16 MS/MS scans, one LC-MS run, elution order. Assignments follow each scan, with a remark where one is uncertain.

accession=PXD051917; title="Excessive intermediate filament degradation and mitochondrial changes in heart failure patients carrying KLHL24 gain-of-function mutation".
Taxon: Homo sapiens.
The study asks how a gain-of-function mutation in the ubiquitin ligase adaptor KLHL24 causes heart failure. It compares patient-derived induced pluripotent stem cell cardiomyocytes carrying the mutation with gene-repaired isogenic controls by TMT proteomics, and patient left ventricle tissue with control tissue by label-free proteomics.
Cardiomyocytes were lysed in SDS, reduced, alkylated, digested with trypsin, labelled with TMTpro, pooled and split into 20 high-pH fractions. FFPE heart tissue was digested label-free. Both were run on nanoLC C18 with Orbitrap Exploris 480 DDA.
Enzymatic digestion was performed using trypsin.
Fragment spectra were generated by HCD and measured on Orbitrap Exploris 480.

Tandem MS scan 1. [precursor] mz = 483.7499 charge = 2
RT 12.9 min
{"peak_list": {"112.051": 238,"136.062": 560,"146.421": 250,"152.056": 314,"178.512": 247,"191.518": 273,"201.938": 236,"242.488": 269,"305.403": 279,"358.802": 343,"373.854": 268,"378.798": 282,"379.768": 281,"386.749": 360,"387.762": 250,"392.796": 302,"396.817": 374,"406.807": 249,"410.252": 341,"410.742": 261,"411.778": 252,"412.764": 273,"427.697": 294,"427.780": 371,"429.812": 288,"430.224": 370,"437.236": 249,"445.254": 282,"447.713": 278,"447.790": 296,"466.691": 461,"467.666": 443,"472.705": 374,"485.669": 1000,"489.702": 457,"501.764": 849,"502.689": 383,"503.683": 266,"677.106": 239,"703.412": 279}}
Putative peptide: unidentified

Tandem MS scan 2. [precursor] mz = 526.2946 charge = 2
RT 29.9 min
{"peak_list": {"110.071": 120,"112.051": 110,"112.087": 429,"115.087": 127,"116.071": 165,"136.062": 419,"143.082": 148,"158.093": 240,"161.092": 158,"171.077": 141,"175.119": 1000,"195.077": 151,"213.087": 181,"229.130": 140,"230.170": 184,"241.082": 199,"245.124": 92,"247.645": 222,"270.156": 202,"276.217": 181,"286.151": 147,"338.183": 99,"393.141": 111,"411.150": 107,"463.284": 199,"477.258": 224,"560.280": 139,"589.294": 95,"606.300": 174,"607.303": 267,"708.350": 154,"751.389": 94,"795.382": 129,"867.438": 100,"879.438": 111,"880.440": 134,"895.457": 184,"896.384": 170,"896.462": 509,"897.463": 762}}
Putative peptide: no peptide assigned

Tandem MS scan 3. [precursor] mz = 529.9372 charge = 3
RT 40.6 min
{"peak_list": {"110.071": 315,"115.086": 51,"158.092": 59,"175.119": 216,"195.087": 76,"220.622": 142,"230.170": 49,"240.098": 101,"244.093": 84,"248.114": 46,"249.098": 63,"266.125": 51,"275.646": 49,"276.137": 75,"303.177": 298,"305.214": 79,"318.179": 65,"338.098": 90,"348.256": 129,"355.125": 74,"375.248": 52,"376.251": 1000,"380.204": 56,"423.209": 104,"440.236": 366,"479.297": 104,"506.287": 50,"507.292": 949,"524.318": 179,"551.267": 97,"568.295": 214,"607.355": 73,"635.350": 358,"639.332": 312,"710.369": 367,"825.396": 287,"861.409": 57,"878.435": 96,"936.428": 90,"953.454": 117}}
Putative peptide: (tmtpro)-AMQQDAAQHGAR, near certain
Bond coverage: 10 of 11
Peak labels:
m/z 110.071: Imm-H
m/z 158.092: y1-NH3
m/z 175.119: y1
m/z 195.087: internal HG
m/z 220.622: y4++
m/z 244.093: internal QD
m/z 266.125: internal QH
m/z 276.137: y5-NH3++
m/z 303.177: y3
m/z 305.214: whole tag
m/z 348.256: a1
m/z 376.251: b1
m/z 423.209: y4-NH3
m/z 440.236: y4
m/z 479.297: a2
m/z 507.292: b2
m/z 551.267: y5-NH3
m/z 568.295: y5
m/z 607.355: a3
m/z 635.350: b3
m/z 639.332: y6
m/z 710.369: y7
m/z 825.396: y8
m/z 861.409: b5-NH3
m/z 878.435: b5
m/z 936.428: y9-NH3
m/z 953.454: y9

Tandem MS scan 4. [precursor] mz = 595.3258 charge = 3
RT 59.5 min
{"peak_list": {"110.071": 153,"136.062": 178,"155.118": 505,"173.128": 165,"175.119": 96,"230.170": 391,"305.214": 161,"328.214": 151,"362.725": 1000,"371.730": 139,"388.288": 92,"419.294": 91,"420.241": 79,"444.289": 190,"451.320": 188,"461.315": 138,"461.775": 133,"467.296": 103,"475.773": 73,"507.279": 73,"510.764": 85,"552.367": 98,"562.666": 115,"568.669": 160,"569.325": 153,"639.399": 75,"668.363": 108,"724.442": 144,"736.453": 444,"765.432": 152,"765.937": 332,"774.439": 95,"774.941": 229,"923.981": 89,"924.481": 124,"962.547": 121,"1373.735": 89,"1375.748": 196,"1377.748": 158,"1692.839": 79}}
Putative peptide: (tmtpro)-RQFPEYQERAR, long shot
Peak labels:
m/z 175.119: y1
m/z 305.214: whole tag
m/z 461.315: b1
m/z 736.453: b3
m/z 962.547: b5

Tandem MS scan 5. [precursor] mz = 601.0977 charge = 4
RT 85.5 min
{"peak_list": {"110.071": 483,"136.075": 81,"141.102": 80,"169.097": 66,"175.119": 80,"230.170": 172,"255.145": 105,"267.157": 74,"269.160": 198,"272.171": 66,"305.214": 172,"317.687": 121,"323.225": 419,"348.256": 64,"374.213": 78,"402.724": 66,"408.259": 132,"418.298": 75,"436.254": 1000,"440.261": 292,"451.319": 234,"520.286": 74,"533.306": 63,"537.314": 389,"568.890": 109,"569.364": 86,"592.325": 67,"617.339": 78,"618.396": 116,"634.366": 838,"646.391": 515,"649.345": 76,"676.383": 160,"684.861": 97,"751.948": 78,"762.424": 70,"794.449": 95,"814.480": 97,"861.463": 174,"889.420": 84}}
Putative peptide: no confident match

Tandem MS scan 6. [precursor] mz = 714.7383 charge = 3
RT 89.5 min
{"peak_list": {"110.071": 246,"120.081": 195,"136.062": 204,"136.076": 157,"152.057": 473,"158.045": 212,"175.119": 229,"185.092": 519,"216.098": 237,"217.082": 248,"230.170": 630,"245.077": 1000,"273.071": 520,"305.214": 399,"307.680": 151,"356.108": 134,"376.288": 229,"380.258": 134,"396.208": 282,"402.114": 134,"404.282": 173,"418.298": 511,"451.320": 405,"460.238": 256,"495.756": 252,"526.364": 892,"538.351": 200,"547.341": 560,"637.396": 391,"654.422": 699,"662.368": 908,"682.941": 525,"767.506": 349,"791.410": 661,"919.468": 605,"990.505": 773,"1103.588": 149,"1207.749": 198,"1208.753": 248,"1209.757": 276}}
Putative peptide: no reliable match

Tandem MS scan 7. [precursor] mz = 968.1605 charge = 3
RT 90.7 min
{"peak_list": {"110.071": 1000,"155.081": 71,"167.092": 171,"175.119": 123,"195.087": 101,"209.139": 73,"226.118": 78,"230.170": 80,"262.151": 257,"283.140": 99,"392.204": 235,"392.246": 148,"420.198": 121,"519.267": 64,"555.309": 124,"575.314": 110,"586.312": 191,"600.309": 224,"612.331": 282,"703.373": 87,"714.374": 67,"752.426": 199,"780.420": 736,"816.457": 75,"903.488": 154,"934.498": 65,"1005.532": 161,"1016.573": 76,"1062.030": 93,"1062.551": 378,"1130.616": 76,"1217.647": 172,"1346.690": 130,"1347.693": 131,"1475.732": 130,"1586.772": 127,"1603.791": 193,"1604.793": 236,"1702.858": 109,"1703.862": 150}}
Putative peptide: no peptide assigned

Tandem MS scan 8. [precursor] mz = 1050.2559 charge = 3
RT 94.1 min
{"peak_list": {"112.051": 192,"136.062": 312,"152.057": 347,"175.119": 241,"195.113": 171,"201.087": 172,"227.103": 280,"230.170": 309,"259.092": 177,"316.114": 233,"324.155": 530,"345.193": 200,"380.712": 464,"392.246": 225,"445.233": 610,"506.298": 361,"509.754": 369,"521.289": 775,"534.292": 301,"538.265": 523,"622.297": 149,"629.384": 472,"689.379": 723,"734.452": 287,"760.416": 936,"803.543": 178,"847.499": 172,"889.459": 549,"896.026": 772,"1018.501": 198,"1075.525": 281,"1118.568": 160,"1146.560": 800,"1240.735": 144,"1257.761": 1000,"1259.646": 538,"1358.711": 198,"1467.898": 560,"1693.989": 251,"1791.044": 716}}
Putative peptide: (tmtpro)-SEPAAEEGALVPPEPIPGTAQPVK(tmtpro)R, near certain
Bond coverage: 15 of 24
Peak labels:
m/z 175.119: y1
m/z 195.113: internal PP
m/z 201.087: internal AE
m/z 227.103: internal EP
m/z 259.092: internal EE
m/z 316.114: internal EEG
m/z 324.155: internal PPE
m/z 392.246: b1
m/z 521.289: b2
m/z 534.292: internal PPEPI
m/z 629.384: y9++
m/z 689.379: b4
m/z 734.452: y11++
m/z 760.416: b5
m/z 803.543: y4
m/z 847.499: y13++
m/z 889.459: b6
m/z 896.026: y14++
m/z 1018.501: b7
m/z 1075.525: b8
m/z 1118.568: a9
m/z 1146.560: b9
m/z 1240.735: y9-NH3
m/z 1257.761: y9
m/z 1259.646: b10
m/z 1358.711: b11
m/z 1467.898: y11
m/z 1693.989: y13
m/z 1791.044: y14

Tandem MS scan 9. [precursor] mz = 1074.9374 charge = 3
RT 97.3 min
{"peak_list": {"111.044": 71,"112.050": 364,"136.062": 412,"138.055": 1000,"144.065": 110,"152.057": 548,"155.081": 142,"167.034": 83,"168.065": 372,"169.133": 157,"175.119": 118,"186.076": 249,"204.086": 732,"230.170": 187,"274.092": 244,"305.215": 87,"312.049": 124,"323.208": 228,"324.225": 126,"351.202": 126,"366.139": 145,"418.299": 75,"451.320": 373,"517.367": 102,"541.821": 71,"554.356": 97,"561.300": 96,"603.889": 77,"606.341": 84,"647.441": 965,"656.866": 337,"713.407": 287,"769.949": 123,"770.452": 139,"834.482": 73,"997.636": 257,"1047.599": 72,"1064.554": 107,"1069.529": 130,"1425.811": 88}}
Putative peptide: (tmtpro)-K(tmtpro)ESEETIIQTDEDVPGPVPVK(tmtpro), very likely
Bond coverage: 8 of 20
Peak labels:
m/z 305.215: whole tag
m/z 324.225: y3++
m/z 351.202: internal VPGP
m/z 451.320: y1
m/z 541.821: b4++
m/z 606.341: b5++
m/z 647.441: y3
m/z 656.866: b6++
m/z 713.407: b7++
m/z 769.949: b8++
m/z 770.452: b8++ isotope
m/z 997.636: y7
m/z 1425.811: b7

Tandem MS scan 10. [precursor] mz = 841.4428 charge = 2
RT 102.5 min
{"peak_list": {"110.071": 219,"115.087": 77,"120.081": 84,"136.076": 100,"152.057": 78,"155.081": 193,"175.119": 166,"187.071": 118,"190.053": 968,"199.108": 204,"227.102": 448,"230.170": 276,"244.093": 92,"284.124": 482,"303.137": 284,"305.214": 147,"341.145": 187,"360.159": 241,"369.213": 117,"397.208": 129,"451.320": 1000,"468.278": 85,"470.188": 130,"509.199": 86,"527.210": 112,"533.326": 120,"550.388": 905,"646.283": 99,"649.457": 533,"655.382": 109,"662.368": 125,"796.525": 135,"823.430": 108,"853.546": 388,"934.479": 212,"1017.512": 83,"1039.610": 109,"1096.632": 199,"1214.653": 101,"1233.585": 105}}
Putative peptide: (ac)-M(ox)LGPEGGEGFVVK(tmtpro), near certain
Bond coverage: 10 of 12
Peak labels:
m/z 120.081: Imm-F
m/z 155.081: internal GP
m/z 187.071: internal EG
m/z 190.053: b1
m/z 199.108: internal PE-CO
m/z 227.102: internal PE
m/z 244.093: internal EGG
m/z 284.124: internal GPE
m/z 303.137: b2
m/z 305.214: whole tag
m/z 341.145: internal GPEG
m/z 360.159: b3
m/z 397.208: internal LGPE
m/z 451.320: y1
m/z 470.188: internal PEGGE
m/z 527.210: internal PEGGEG
m/z 550.388: y2
m/z 649.457: y3
m/z 796.525: y4
m/z 853.546: y5
m/z 1039.610: y7
m/z 1096.632: y8
Apparently also in the isolation window: (tmtpro)-LDETGNLMISEGHFASETIR/3 at m/z 842.09, with y1 175.119, b2 533.326, b3 662.368, y7 823.430, b6 934.479, y9 1017.512, y11 1233.585

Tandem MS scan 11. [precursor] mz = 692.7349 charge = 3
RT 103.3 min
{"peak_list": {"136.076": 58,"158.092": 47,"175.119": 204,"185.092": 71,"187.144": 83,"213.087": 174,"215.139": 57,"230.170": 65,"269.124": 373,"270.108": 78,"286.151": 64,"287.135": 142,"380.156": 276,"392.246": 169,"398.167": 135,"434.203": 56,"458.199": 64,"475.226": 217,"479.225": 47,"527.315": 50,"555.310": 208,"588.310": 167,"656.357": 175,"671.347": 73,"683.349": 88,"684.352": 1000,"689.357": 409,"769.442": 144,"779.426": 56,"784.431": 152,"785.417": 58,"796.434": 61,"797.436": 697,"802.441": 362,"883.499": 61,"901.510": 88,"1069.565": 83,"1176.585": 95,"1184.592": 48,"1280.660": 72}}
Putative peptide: not identified

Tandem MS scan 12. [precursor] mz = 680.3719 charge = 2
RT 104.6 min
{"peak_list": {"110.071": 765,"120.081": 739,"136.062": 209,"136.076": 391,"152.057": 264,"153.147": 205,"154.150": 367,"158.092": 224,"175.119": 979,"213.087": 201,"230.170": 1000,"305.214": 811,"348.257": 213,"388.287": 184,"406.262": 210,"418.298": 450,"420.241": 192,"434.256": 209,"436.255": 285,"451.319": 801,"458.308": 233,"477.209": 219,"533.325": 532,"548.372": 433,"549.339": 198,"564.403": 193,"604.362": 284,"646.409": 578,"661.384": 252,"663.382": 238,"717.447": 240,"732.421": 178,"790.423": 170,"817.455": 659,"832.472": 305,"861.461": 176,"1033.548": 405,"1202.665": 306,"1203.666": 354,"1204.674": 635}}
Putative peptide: no reliable match

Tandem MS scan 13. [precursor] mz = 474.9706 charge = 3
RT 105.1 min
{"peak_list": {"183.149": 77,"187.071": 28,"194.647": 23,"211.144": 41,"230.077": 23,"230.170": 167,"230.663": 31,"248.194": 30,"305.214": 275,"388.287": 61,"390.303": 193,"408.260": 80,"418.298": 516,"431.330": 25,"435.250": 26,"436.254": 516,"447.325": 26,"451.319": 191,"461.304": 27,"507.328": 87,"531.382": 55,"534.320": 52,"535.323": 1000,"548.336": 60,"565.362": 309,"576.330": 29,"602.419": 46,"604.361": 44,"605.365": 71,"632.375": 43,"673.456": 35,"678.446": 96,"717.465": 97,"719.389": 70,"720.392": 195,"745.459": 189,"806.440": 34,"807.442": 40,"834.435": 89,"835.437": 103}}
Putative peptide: (tmtpro)-MVPLLNK(tmtpro), near certain
Bond coverage: 6 of 6
Peak labels:
m/z 183.149: internal PL-CO
m/z 211.144: internal PL
m/z 305.214: whole tag
m/z 408.260: a1
m/z 436.254: b1
m/z 451.319: y1
m/z 507.328: a2
m/z 535.323: b2
m/z 548.336: y2-NH3
m/z 565.362: y2
m/z 632.375: b3
m/z 678.446: y3
m/z 717.465: a4
m/z 745.459: b4

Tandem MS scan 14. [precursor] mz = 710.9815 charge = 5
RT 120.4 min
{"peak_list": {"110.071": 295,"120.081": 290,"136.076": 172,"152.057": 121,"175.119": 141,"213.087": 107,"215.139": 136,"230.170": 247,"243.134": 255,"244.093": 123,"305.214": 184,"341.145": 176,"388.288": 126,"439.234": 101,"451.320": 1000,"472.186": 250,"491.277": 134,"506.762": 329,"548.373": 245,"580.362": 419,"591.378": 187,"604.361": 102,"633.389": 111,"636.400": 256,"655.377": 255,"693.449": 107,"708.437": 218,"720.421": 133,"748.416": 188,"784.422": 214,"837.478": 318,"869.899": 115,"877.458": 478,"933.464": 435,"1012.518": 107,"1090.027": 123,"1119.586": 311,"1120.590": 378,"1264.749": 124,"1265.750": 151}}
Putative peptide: (tmtpro)-ADLESESFRPNLSDPSELLLPDQIEK(tmtpro), very likely
Bond coverage: 7 of 25
Peak labels:
m/z 120.081: Imm-F
m/z 305.214: whole tag
m/z 341.145: internal PDQ
m/z 451.320: y1
m/z 491.277: b2
m/z 580.362: y2
m/z 604.361: b3
m/z 693.449: y3
m/z 933.464: b14++
m/z 1090.027: b17++
Apparently also in the isolation window: (tmtpro)-TLNDELEIIEGM(ox)K(tmtpro)/3 at m/z 710.39, with b3 633.389, y3 655.377, b4 748.416, y4 784.422, b5 877.458, b7 1119.586

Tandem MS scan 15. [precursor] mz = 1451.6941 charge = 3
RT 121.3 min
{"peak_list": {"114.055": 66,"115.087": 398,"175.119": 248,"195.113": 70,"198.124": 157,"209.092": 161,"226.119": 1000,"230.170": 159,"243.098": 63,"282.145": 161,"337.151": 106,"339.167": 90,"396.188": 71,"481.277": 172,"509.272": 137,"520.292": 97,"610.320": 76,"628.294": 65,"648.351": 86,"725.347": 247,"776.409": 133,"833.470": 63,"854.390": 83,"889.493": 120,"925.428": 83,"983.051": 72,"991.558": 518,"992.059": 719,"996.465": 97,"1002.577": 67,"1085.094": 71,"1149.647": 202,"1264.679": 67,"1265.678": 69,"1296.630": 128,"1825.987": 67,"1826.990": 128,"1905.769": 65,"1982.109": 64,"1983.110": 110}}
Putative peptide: (ac)-AEPQPPSGGLTDEAALSC(cam)C(cam)SDADPSTK(tmtpro)DFLLQQTMLR, very likely
Bond coverage: 11 of 36
Peak labels:
m/z 114.055: b1
m/z 175.119: y1
m/z 243.098: b2
m/z 282.145: internal PPS
m/z 339.167: internal PPSG
m/z 396.188: internal PPSGG
m/z 509.272: internal PPSGGL
m/z 520.292: y4
m/z 648.351: y5
m/z 776.409: y6
m/z 833.470: internal PSTK(tmtpro)D
m/z 889.493: y7
m/z 983.051: y14-NH3++
m/z 991.558: y14++
m/z 992.059: y14++ isotope
m/z 1002.577: y8
m/z 1149.647: y9
m/z 1264.679: y10
m/z 1265.678: y10 isotope
m/z 1982.109: y14
m/z 1983.110: y14 isotope

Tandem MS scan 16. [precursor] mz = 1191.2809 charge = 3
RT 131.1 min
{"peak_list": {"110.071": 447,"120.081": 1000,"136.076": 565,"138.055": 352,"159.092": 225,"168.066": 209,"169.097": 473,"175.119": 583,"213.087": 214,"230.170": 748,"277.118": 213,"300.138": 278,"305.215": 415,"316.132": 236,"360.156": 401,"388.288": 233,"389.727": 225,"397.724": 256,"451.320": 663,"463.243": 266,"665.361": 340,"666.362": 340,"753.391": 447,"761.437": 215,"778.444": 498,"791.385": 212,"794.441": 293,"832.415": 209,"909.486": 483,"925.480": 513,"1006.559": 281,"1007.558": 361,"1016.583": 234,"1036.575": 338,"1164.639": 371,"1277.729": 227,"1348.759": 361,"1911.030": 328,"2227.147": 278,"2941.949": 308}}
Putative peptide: (tmtpro)-MTQIM(ox)FETFNVPAMYVAIQAVLSLYASGR, likely; alternatively (tmtpro)-MTQIMFETFNVPAM(ox)YVAIQAVLSLYASGR, long shot
Peak labels (best match):
m/z 120.081: Imm-F
m/z 136.076: Imm-Y
m/z 175.119: y1
m/z 300.138: internal PAM
m/z 305.215: whole tag
m/z 665.361: b3
m/z 666.362: y6
m/z 753.391: y7
m/z 778.444: b4
m/z 925.480: b5
m/z 1036.575: y10
m/z 1164.639: y11
m/z 1277.729: y12
m/z 1348.759: y13